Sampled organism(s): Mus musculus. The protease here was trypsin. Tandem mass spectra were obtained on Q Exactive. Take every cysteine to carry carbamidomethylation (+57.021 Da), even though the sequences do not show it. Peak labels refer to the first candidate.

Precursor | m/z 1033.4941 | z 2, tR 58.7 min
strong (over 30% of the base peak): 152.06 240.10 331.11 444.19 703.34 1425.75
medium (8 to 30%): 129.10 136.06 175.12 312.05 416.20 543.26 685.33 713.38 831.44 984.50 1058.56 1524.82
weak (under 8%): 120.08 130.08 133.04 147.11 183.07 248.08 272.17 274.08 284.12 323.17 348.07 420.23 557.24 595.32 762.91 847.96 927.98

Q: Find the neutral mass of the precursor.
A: Neutral mass: 2064.974 Da; formula: (m/z − 1.00728) × 2.

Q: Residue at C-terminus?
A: K = lysine.

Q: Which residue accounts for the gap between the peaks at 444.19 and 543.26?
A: It works out to 99.07, which fits valine (V) (residue mass 99.07).

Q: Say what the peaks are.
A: 147.11 y1, 420.23 y3, 703.34 y6, 831.44 y7, 1058.56 y9, 274.08 b2, 331.11 b3, 444.19 b4, 543.26 b5, 129.10 y1-H2O, 685.33 y6-H2O, 1425.75 y13-H3PO4, 713.38 y13-H3PO4²⁺, 1524.82 y14-H3PO4, 762.91 y14-H3PO4²⁺, 847.96 y16-H3PO4²⁺, 927.98 y17-H3PO4²⁺, 416.20 a4, 984.50 precursor-H3PO4²⁺, 284.12 int PGE, 557.24 int PGECL, 133.04 immonium C(cam)

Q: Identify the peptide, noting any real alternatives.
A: (+42.01)-ACGLVAS(+79.97)NLNLKPGECLK (confident, 99%)

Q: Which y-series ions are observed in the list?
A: y1, y3, y6, y7 and y9.

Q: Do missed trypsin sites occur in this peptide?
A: None.

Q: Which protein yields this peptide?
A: Galectin-1 (Lgals1, P16045), residues 2 to 19.

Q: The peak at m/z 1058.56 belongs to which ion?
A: Assignment for m/z 1058.56: y9, i.e. the last 9 residues (NLKPGECLK), charge 1+.